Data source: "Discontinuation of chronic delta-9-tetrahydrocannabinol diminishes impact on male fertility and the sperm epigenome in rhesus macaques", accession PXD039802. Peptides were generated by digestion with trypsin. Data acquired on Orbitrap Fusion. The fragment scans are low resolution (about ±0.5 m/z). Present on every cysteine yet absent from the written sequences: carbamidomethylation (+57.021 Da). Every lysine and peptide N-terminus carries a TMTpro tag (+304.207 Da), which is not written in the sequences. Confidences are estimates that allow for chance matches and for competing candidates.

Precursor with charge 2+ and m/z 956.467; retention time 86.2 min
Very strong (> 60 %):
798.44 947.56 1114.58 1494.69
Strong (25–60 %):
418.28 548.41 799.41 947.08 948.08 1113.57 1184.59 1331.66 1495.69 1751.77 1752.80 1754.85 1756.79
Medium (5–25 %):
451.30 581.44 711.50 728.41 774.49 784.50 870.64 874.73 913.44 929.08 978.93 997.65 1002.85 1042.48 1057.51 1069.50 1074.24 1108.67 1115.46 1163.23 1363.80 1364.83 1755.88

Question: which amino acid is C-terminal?
R, that is, arginine.

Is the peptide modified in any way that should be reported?
No, none to report.

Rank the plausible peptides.
IYFAAEDTNFCTR
ID confidence: 99%
Other contenders: nothing close

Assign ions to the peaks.
798.44 y6, 947.56 parent-H2O^2, 1494.69 y12, 1114.58 b7, 1184.59 y10, 799.41 y6+i, 1113.57 y9, 418.28 b1, 1495.69 y12+i, 548.41 y9-H2O^2, 1331.66 y11, 581.44 b2, 728.41 b3, 1115.46 b7+i, 913.44 y7, 1042.48 y8, 711.50 b3-NH3, 870.64 b5

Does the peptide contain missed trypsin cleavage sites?
Zero missed sites.

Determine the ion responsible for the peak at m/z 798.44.
m/z 798.44 is due to y6, that is, the last 6 residues (TNFCTR), charge 1+.

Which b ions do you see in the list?
b1, b2, b3, b5 and b7.

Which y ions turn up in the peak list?
y6, y7, y8, y9, y10, y11 and y12.